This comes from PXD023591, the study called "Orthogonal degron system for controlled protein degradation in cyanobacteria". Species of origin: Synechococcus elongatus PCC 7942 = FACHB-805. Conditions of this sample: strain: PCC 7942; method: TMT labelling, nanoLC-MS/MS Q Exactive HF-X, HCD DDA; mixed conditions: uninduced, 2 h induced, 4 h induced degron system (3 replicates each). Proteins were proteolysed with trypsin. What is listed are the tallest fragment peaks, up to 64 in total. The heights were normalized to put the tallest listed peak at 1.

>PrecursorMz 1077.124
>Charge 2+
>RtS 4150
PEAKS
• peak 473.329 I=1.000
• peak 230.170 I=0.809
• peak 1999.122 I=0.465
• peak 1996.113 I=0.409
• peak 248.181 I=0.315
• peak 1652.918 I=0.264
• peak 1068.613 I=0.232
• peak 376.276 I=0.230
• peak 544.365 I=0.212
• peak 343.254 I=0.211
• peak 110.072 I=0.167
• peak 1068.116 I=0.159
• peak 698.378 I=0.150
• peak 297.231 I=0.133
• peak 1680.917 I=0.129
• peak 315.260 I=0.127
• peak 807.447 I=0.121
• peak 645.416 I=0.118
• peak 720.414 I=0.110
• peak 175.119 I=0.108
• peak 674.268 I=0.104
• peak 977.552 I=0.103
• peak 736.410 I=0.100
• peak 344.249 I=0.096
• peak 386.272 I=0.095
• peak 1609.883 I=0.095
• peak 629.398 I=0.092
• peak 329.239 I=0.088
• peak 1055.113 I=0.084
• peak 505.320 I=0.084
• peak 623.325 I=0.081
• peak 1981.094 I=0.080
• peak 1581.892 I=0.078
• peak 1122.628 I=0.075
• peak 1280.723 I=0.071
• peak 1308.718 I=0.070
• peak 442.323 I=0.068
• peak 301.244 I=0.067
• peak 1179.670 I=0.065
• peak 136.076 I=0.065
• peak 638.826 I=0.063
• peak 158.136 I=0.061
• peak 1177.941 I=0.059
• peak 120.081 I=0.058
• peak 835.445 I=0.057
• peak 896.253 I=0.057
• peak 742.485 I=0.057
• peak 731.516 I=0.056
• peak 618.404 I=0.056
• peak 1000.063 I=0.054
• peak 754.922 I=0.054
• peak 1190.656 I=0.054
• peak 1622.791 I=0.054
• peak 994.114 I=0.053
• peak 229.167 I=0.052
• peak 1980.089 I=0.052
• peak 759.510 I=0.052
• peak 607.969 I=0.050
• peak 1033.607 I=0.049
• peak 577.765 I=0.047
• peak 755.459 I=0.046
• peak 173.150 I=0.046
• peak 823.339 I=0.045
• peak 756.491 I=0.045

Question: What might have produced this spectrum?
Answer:
1) (+229.16)-RFLLGFSEESLTAPK(+229.16): very high

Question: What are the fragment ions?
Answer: 376.28: y1; 473.33: y2; 544.37: y3; 645.42: y4; 1190.66: y9; 386.27: b1; 759.51: b4; 1179.67: b8; 1308.72: b9; 698.38: b10++; 754.92: b11++; 1609.88: b12; 1680.92: b13; 629.40: b3-NH3; 742.49: b4-NH3; 1033.61: b7-NH3; 731.52: a4; 1280.72: a9; 1581.89: a12; 1652.92: a13; 1068.12: precursor-H2O++; 1068.61: precursor-NH3++; 120.08: imm F; 230.17: whole tag

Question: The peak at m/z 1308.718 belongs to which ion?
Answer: m/z 1308.718 is due to b9, that is, the first 9 residues (RFLLGFSEE), charge 1+.

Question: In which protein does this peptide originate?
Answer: DUF2996 domain-containing protein (Synpcc7942_1908, Q31LY1), residues 84 to 98.